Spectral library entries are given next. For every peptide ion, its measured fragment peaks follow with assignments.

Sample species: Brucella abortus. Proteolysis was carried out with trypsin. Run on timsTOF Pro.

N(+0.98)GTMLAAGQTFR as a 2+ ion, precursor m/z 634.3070
212.10 <0.05>
231.12 <0.03>
256.10 <0.02> = b3-H2O
262.12 <0.03>
268.13 <0.03>
274.10 <0.18> = b3
280.17 <0.03>
284.13 <0.03>
285.12 <0.03>
286.14 <0.02>
287.13 <0.02> = int(GQT)
290.11 <0.03> = int(GTM)
296.18 <0.03>
305.16 <0.02> = y2-NH3
309.12 <0.02>
311.13 <0.03>
312.12 <0.06>
326.03 <0.03>
329.13 <0.03>
329.15 <0.12>
359.14 <0.02>
360.14 <0.02>
369.13 <0.03>
370.21 <0.03>
371.16 <0.02>
376.20 <0.03>
377.14 <0.07>
377.15 <0.07>
385.16 <0.03>
387.13 <0.06> = b4-H2O
387.19 <0.03>
400.25 <0.02>
405.14 <0.07> = b4
406.22 <0.02>
415.20 <0.03>
423.14 <0.02>
423.24 <0.06> = y3
424.22 <0.02>
428.23 <0.02>
442.23 <0.06>
455.21 <0.03>
458.17 <0.03>
458.23 <0.02>
460.22 <0.03>
468.25 <0.02>
470.22 <0.03>
471.19 <0.02>
472.22 <0.05>
473.63 <0.03>
490.23 <0.12> = a5
490.25 <0.02>
492.21 <0.02>
492.25 <0.03>
494.27 <0.03>
499.26 <0.03>
500.22 <0.14> = b5-H2O
518.23 <0.07> = b5
526.78 <0.03>
533.20 <0.02>
539.18 <0.02>
551.28 <0.03>
552.29 <0.04>
556.79 <0.03>
561.27 <0.09> = a6
566.29 <0.03>
571.26 <0.03> = b6-H2O
584.30 <0.04>
585.80 <0.03>
586.12 <0.02>
589.27 <0.05> = b6
591.26 <0.03>
591.28 <0.03>
606.24 <0.03>
608.32 <0.36> = y5
625.29 <0.02>
637.33 <0.02>
640.23 <0.02>
642.30 <0.02>
643.30 <0.03>
651.35 <0.02>
660.30 <0.05> = b7
661.34 <0.03> = y6-H2O
662.33 <0.02> = y6-NH3
662.37 <0.02>
663.63 <0.03>
679.35 <0.53> = y6
732.39 <0.06> = y7-H2O
733.36 <0.06> = y7-NH3
750.36 <0.07>
750.39 <1.00> = y7
795.39 <0.03>
804.34 <0.03>
824.41 <0.03>
827.42 <0.02>
863.47 <0.43> = y8
905.48 <0.04>
984.48 <0.02>
994.51 <0.05> = y9
1052.52 <0.02>
1106.59 <0.03>
Probability correct: 0.99

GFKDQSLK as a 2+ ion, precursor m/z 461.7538
244.09 <0.14> = int(DQ)
260.20 <0.05> = y2
287.65 <0.04>
294.14 <0.04>
300.65 <0.06>
305.63 <0.08>
309.65 <0.04>
312.12 <0.06>
312.19 <0.05>
313.79 <0.05>
324.67 <0.04>
331.12 <0.07>
332.20 <0.04>
342.68 <0.06>
344.16 <0.04>
347.19 <0.04>
347.23 <0.06> = y3
351.19 <0.08> = y6-NH3++
351.70 <0.08>
352.14 <0.04>
357.17 <0.04>
357.19 <0.05>
359.71 <0.10> = y6++
361.16 <0.04>
362.19 <0.04>
372.19 <0.05> = int(KDQ)
374.71 <0.04>
391.20 <0.04>
401.73 <0.04>
406.17 <0.05>
407.16 <0.05>
426.25 <0.05>
430.24 <0.05>
431.22 <0.09>
433.24 <0.13> = y7++
435.20 <0.04>
436.21 <0.06>
439.24 <0.04>
440.25 <0.10>
445.23 <0.04>
448.19 <0.04>
448.22 <0.10> = b4
455.21 <0.04>
455.25 <0.04>
457.27 <0.13> = y4-H2O
458.26 <0.12> = y4-NH3
465.22 <0.06>
469.15 <0.05>
475.29 <0.21> = y4
478.24 <0.10>
478.29 <0.04>
479.23 <0.04>
485.73 <0.04>
486.27 <0.06>
492.24 <0.04>
493.22 <0.04>
493.74 <0.05>
501.24 <0.05>
516.29 <0.04>
521.23 <0.04>
532.27 <0.11>
533.74 <0.09>
536.28 <0.06>
544.31 <0.09>
551.25 <0.04>
554.29 <0.17>
556.28 <0.20>
564.26 <0.05>
567.07 <0.04>
569.75 <0.04>
572.30 <0.15> = y5-H2O
572.36 <0.04>
576.28 <0.10> = b5
585.74 <0.06>
590.29 <0.04>
590.31 <1.00> = y5
592.24 <0.06>
595.23 <0.04>
607.29 <0.04>
609.34 <0.07>
627.28 <0.06>
635.30 <0.04>
635.79 <0.04>
641.27 <0.04>
648.35 <0.05>
663.31 <0.04> = b6
663.33 <0.04>
667.35 <0.07>
681.32 <0.06>
684.27 <0.05>
700.40 <0.08> = y6-H2O
701.38 <0.08> = y6-NH3
718.41 <0.96> = y6
719.43 <0.13>
748.30 <0.05>
748.40 <0.12>
759.37 <0.04> = b7-NH3
776.39 <0.09> = b7
904.48 <0.10>
922.51 <0.49>
Probability correct: 0.99

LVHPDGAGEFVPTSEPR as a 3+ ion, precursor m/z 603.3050
223.14 <0.02>
269.12 <0.02>
272.17 <0.10> = y2
332.14 <0.02>
334.68 <0.02> = y6-H2O++
342.61 <0.01>
344.86 <0.01>
362.67 <0.03>
369.18 <0.02>
389.93 <0.03>
393.22 <0.03> = y7++
401.22 <0.03> = y3
409.99 <0.02>
416.53 <0.03>
417.18 <0.02>
427.42 <0.03>
438.71 <0.02> = b9++
439.22 <0.02>
495.50 <0.03>
502.42 <0.01>
503.24 <0.03> = b10-H2O++
512.25 <0.02> = b10++
517.50 <0.02>
520.97 <0.03>
532.26 <0.04>
540.68 <0.02>
548.29 <0.02>
562.28 <0.02>
562.30 <0.01> = b5
589.30 <0.13> = y5
595.88 <0.02>
608.31 <0.02>
644.32 <0.02>
646.29 <0.03>
652.30 <0.02>
665.29 <0.01>
667.82 <0.03>
668.32 <0.03>
668.33 <0.03> = y6-H2O
669.32 <0.04> = y6-NH3
674.27 <0.02>
686.31 <0.03>
686.35 <1.00> = y6
686.39 <0.02>
690.36 <0.02> = b7
719.38 <0.02> = a8
747.36 <0.01> = b8
748.37 <0.03>
752.41 <0.02>
773.33 <0.02>
781.37 <0.02>
785.43 <0.01> = y7
787.43 <0.01>
798.95 <0.01>
847.96 <0.02>
856.47 <0.02>
876.42 <0.22> = b9
877.47 <0.02>
908.31 <0.02>
930.46 <0.05>
930.49 <0.01>
945.48 <0.02>
980.50 <0.02>
995.48 <0.02>
995.50 <0.09> = a10
1009.48 <0.01>
1023.49 <0.25> = b10
1122.55 <0.04> = b11
1126.57 <0.01>
Probability correct: 0.99

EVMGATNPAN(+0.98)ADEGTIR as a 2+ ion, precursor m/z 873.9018
288.11 <0.03>
314.15 <0.04>
339.17 <0.03>
342.14 <0.03>
342.15 <0.03> = b3-H2O
344.16 <0.03> = int(GATN)
357.17 <0.05>
358.18 <0.03>
360.16 <0.03> = b3
361.15 <0.04>
366.14 <0.03>
368.16 <0.04>
389.15 <0.04>
399.17 <0.21> = b4-H2O
409.21 <0.03>
417.18 <0.08> = b4
418.46 <0.04>
422.21 <0.03>
430.23 <0.03>
440.16 <0.04>
440.21 <0.04>
444.20 <0.03>
446.27 <0.11> = y4
447.20 <0.07>
452.21 <0.03>
457.19 <0.08>
458.22 <0.03>
459.23 <0.04>
460.23 <0.09> = a5
462.22 <0.07>
470.21 <0.09> = b5-H2O
472.19 <0.05>
475.20 <0.06>
488.22 <0.19> = b5
488.23 <0.04>
492.19 <0.03>
522.75 <0.11> = y10++
543.25 <0.04>
544.24 <0.03>
546.16 <0.03>
562.74 <0.04>
569.21 <0.04>
570.24 <0.03>
571.26 <0.22> = b6-H2O
575.32 <0.22> = y5
589.27 <0.21> = b6
604.26 <0.03>
605.24 <0.03>
609.30 <0.04>
611.29 <0.04>
630.80 <0.07>
631.17 <0.04>
640.28 <0.06>
642.27 <0.04>
657.82 <0.05>
658.30 <0.05>
667.28 <0.05>
668.27 <0.12>
668.28 <0.16>
676.29 <0.03>
685.30 <0.28> = b7-H2O
685.32 <0.04> = y14-H2O++
687.28 <0.05>
690.34 <0.27> = y6
690.41 <0.03>
694.32 <0.03> = y14++
694.82 <0.09>
703.31 <0.43> = b7
757.30 <0.03>
761.37 <0.09>
761.39 <0.09> = y7
809.38 <0.04> = y16++
815.37 <0.03>
830.42 <0.04>
834.37 <0.03>
844.37 <0.03>
848.89 <0.04>
851.40 <0.03>
853.39 <0.04> = b9-H2O
855.41 <0.04>
857.94 <0.05>
866.39 <0.04>
875.90 <0.03>
876.41 <0.38> = y8
876.47 <0.05>
947.44 <0.05> = y9
948.47 <0.07>
986.43 <0.05> = b10
1044.50 <1.00> = y10
1045.55 <0.04>
1046.47 <0.06>
1114.53 <0.03>
1158.54 <0.51> = y11
1259.58 <0.11> = y12
1330.62 <0.03> = y13
1500.66 <0.19> = y15-H2O
1518.68 <0.38> = y15
1711.76 <0.08>
1728.78 <0.27>
1746.80 <0.94> = prec
Probability correct: 0.99